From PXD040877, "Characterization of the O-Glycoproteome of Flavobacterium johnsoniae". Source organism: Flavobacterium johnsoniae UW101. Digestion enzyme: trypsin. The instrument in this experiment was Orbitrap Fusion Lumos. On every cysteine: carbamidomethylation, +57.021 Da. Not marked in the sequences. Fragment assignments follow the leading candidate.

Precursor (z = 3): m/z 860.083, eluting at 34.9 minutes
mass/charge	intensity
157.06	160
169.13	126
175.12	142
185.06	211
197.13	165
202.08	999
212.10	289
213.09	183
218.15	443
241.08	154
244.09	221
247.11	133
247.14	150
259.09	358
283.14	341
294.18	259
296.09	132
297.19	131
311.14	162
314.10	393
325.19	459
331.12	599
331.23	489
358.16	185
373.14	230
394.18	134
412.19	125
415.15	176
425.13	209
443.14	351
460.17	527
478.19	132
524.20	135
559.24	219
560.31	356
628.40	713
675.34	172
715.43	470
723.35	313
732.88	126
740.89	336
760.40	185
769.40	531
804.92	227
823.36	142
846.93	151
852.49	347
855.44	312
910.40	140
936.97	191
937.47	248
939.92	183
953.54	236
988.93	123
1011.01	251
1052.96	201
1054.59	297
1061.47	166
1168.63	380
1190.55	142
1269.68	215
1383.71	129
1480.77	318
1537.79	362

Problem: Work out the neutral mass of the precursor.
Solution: Applying (m/z − 1.00728) × 3 yields 2577.227 Da.

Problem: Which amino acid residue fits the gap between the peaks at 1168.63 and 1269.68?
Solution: Gap 101.05: threonine (T), residue mass 101.05.

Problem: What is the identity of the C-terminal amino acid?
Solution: Residue: lysine (K).

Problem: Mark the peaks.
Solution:
218.15	y2 +AK
331.23	y3 +L
628.40	y6 +PSI
715.43	y7 +S
852.49	y8 +H
953.54	y9 +T
1054.59	y10 +T
1168.63	y11 +N
1269.68	y12 +T
1383.71	y13 +N
1480.77	y14 +P
740.89	y14++
1537.79	y15 +G
769.40	y15++
804.92	y16++ +A
855.44	y17++ +T
936.97	y18++ +Y
202.08	b2 +SN
331.12	b3 +E
460.17	b4 +E
559.24	b5 +V
760.40	y15-H2O++
846.93	y17-NH3++
185.06	b2-NH3
314.10	b3-NH3
443.14	b4-NH3
212.10	PN internal
241.08	EE-H2O internal
244.09	NE internal
247.14	VF internal
259.09	EE internal
283.14	FY-CO internal
311.14	FY internal
358.16	EEV internal
373.14	NEE internal
394.18	FYT-H2O internal
412.19	FYT internal
937.47	y18++ M+1

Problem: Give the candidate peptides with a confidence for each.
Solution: SNEEVFYTAGPNTNTTHSPSILAK (confidence 0.99)

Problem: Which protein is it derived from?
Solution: Porin (Fjoh_1779, A5FJ03), residues 231 to 254.